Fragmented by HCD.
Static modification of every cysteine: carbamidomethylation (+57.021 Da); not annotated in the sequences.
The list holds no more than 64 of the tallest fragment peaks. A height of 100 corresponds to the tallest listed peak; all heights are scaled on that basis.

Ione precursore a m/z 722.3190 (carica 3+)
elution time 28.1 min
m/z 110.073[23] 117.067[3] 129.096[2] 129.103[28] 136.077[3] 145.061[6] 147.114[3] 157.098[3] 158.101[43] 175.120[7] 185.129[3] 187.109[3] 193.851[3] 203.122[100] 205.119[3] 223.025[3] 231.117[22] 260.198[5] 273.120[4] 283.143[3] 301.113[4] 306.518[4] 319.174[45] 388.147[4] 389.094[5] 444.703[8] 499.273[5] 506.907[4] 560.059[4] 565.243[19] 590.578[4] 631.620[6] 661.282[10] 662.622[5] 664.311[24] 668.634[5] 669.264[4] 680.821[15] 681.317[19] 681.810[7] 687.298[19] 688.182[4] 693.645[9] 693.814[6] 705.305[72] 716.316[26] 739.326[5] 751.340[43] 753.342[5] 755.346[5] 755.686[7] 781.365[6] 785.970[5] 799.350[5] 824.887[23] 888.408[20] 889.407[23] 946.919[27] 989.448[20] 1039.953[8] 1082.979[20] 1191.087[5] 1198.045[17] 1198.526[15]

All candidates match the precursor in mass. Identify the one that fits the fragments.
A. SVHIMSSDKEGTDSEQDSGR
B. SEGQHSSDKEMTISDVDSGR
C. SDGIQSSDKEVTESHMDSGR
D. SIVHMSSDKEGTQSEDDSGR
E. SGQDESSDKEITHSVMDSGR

SGQDESSDKEITHSVMDSGR, choice E. Counting the matched b and y ions gives 3 for A, 2 for B, 3 for C, 2 for D and 15 for E.

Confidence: near certain, 99%
Fragment matches:
319.174 → y3
751.340 → y7
946.919 → y17++
716.316 → precursor-H2O+++
664.311 → y6
889.407 → y16++
824.887 → y15++
110.073 → immonium H
1082.979 → precursor++
888.408 → y8
989.448 → y9
565.243 → y5
444.703 → y8++
175.120 → y1
631.620 → y17+++
145.061 → b2
781.365 → y14++
388.147 → b4
301.113 → int(GQD)
273.120 → b3
117.067 → a2